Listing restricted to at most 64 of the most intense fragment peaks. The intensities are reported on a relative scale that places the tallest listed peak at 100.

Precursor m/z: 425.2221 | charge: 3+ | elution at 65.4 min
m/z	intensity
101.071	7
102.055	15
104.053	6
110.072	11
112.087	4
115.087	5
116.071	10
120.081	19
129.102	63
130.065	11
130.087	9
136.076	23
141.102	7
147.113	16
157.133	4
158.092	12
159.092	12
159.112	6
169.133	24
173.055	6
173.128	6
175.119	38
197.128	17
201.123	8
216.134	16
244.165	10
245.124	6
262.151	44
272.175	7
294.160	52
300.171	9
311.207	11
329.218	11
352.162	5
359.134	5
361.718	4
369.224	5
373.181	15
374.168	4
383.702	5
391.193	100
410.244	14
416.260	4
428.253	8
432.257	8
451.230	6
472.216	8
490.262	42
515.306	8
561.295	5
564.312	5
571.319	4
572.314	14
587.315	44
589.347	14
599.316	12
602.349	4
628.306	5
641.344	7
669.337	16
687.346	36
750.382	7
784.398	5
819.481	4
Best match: SKLWGDPVESR (very strong, 99%)
PTMs: none
Monoisotopic mass: 1272.6463 Da
Mass error: -1.4 ppm
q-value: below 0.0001
Source protein: SH3 and multiple ankyrin repeat domains protein 3 (Shank3, Q4ACU6)
Protein's organism: Mus musculus
Precursor neutral mass: 1272.644 Da
Order not fixed by the main ion series: S1-K2, W4-G5
Identified fragments: Imm-E 102.055; Imm-R-NH3 112.087; y1-NH3 158.092; Imm-W 159.092; int PV-CO 169.133; int GD 173.055; y1 175.119; int PV 197.128; b2 216.134; y2-NH3 245.124; y2 262.151; int LW-CO 272.175; y5^2 294.160; int LW 300.171; b3-H2O 311.207; b3 329.218; int WGD 359.134; y3-H2O 373.181; y3-NH3 374.168; y3 391.193; int LWGD 472.216; y4 490.262; b5 572.314; y5 587.315; b6-H2O 669.337; b6 687.346; b7 784.398

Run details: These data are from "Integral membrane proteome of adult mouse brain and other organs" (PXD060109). This sample is of Mus musculus origin. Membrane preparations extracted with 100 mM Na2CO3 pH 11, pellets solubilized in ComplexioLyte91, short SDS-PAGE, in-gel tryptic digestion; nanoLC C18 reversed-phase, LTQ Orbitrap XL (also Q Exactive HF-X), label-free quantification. Conditions of this sample: genotype: wild type; material: forebrain; extract: integral membrane fraction (carbonate-extracted); time: adult. Peptides were generated by digestion with trypsin.